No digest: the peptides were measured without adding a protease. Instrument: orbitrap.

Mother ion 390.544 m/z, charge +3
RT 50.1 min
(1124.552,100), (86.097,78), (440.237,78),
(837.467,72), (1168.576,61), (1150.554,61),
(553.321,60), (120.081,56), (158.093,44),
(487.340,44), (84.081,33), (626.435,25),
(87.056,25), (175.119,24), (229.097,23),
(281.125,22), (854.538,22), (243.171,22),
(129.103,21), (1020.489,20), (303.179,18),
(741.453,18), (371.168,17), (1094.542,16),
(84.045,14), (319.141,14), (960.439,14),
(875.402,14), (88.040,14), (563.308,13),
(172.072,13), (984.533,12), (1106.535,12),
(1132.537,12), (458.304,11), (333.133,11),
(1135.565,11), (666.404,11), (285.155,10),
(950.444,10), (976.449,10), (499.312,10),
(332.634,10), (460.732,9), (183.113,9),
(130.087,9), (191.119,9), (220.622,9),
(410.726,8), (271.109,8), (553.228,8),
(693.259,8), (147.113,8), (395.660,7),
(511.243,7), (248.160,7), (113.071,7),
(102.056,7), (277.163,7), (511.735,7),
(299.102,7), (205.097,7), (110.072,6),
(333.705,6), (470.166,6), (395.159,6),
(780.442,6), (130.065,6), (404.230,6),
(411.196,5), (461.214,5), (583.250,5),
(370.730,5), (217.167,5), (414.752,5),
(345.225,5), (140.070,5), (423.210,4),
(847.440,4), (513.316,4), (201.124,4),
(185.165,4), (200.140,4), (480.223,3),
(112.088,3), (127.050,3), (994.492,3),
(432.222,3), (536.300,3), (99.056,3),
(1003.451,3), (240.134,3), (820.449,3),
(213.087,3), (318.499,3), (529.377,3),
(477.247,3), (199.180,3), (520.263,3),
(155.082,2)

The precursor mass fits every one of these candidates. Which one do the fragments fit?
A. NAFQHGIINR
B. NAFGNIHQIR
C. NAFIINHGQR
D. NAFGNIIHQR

The answer is D.

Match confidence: 99%
What each peak is: 175.119 -> y1, 303.179 -> y2, 440.237 -> y3, 220.622 -> y3(2+), 553.321 -> y4, 277.163 -> y4(2+), 666.404 -> y5, 333.705 -> y5(2+), 780.442 -> y6, 837.467 -> y7, 984.533 -> y8, 423.210 -> y3-NH3, 536.300 -> y4-NH3, 820.449 -> y7-NH3, 410.726 -> y7-NH3(2+), 87.056 -> a1, 158.093 -> a2, 285.155 -> int GNI, 319.141 -> int FGN, 432.222 -> int FGNI, 84.045 -> imm Q-NH3, 86.097 -> imm L/I, 110.072 -> imm H, 112.088 -> imm R-NH3, 120.081 -> imm F